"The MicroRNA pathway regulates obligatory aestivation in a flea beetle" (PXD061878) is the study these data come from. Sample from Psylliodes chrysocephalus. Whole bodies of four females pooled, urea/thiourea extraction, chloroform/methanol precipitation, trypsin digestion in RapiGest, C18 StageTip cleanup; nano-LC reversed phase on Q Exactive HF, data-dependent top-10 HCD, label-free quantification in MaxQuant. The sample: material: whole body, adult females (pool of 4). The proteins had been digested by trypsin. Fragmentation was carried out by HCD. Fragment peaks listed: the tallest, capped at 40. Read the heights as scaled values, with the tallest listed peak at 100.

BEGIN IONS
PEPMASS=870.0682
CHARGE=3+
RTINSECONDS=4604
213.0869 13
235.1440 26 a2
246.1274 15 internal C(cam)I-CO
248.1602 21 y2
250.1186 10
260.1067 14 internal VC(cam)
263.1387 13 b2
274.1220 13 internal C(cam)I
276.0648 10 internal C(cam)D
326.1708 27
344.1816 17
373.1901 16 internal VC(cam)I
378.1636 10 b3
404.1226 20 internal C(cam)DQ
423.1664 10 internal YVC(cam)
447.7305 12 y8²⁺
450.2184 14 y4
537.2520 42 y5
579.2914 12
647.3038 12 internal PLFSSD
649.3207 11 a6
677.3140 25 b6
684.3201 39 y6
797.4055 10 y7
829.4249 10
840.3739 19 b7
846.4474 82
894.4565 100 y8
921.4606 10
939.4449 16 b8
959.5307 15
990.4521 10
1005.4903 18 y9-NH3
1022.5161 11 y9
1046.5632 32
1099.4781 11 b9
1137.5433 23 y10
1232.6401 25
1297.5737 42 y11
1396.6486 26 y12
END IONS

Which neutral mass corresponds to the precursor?
Taking the proton mass 1.00728 off the m/z and then multiplying by 3 gives 2607.183 Da.

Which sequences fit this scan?
VYDEGLYVC(cam)IVC(cam)DQPLFSSDTK [confident]

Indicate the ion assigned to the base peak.
The ion y8 gives the peak at m/z 894.4565; it corresponds to the last 8 residues (PLFSSDTK), charge 1+.